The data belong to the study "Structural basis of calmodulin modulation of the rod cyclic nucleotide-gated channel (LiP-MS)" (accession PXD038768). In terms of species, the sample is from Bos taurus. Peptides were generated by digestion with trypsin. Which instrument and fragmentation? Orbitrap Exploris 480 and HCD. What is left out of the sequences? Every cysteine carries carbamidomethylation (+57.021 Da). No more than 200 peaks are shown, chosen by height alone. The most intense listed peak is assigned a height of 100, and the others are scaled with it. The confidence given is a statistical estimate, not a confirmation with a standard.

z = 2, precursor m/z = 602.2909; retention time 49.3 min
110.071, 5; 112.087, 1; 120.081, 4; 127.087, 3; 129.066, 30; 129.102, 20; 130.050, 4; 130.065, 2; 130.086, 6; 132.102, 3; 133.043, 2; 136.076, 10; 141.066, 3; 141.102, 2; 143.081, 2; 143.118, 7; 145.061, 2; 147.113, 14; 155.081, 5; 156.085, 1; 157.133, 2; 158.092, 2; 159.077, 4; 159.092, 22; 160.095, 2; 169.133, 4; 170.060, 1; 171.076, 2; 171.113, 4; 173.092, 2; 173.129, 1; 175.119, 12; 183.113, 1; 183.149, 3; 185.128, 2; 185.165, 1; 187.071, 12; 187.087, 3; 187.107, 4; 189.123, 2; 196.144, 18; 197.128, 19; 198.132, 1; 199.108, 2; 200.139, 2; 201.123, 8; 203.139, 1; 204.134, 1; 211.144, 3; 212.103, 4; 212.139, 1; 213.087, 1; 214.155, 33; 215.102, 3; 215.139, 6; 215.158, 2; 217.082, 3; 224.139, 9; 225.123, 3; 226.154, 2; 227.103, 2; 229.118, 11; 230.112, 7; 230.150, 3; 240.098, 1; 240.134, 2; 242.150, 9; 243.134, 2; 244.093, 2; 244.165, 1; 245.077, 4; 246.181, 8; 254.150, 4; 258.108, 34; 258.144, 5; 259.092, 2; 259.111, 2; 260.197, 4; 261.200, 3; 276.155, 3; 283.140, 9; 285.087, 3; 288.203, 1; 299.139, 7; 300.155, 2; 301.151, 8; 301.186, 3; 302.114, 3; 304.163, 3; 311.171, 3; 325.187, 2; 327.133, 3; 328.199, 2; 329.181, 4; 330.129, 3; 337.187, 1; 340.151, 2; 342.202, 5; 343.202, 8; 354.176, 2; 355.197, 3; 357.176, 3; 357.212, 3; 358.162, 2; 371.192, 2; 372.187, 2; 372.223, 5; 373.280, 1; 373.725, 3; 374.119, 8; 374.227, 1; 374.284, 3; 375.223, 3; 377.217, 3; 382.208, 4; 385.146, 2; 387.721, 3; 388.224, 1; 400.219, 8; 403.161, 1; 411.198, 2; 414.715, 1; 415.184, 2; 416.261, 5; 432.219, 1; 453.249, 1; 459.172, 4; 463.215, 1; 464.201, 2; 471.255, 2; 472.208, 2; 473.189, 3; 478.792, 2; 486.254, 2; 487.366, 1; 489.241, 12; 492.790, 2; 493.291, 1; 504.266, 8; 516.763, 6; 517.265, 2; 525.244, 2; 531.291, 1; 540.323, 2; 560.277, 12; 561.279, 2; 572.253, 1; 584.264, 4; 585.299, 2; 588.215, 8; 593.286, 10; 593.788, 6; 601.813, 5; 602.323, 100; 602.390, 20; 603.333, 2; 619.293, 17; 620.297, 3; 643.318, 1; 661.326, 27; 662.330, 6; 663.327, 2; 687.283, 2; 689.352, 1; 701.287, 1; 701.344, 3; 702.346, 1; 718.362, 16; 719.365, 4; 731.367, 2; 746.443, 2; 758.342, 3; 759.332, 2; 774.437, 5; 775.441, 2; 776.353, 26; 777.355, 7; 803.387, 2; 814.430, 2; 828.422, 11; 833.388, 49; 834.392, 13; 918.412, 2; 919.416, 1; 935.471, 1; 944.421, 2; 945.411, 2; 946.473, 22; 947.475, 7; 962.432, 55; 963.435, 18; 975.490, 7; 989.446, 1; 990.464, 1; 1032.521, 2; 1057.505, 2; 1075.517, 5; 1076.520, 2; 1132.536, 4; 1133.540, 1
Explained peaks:
129.066,b(2)
129.102,y(1)-H2O
130.086,y(1)-NH3
147.113,y(1)
230.112,a(3)
240.098,b(3)-H2O
246.181,y(2)
258.108,b(3)
259.111,b(3) isotope
300.155,int. GEI
330.129,int. DVD
340.151,int. EID-H2O
357.212,y(3)-H2O
358.162,int. EID
371.192,b(4)
374.119,int. DEE
375.223,y(3)
415.184,int. GEID
459.172,int. DVDE
473.189,int. VDEE
486.254,y(4)-H2O
504.266,y(4)
593.286,precursor-H2O++
593.788,precursor-H2O++ isotope
619.293,y(5)
620.297,y(5) isotope
718.362,y(6)
719.365,y(6) isotope
833.388,y(7)
834.392,y(7) isotope
946.473,y(8)
947.475,y(8) isotope
1057.505,y(9)-H2O
1075.517,y(9)
1076.520,y(9) isotope
1132.536,y(10)
1133.540,y(10) isotope
Proposed peptide: AGEIDVDEEVK (confidence 0.99)
Mods: none | Molecular formula: C50H82N12O22 | Mass error: +0.5 ppm | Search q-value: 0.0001 | From protein: Clusterin-like protein 1 (CLUL1, Q3ZRW9) | Protein positions: 40-50 | Observed mass: 1202.567 Da | Residues the ladder does not order: none